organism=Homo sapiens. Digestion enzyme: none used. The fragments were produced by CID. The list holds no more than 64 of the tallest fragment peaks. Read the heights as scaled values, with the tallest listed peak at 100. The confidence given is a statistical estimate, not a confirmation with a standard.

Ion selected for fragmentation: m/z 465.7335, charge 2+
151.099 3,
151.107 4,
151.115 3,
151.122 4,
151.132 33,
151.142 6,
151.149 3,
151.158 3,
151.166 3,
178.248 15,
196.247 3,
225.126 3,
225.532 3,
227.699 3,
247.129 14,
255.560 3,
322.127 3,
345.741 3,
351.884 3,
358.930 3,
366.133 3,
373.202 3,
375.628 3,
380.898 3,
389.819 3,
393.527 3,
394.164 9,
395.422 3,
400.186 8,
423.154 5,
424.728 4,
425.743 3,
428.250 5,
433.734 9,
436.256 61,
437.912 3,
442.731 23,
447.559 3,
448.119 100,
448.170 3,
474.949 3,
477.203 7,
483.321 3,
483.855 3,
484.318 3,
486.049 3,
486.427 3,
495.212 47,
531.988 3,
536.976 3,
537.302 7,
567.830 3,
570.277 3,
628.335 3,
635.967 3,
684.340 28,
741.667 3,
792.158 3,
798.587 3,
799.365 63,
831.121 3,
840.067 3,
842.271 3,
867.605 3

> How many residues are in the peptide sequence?
9 residues in total.

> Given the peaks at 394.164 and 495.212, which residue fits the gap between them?
The peaks are 101.048 apart, matching threonine (T) with residue mass 101.048.

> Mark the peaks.
247.129 [y2] | 394.164 [y3] | 433.734 [prec-CH4SO++] | 436.256 [b5] | 477.203 [y4-H2O] | 495.212 [y4] | 537.302 [b6] | 684.340 [b7] | 799.365 [b8]

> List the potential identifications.
APGPITM[Oxidation]DL
ID confidence: 99%

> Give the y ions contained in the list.
y2, y3 and y4.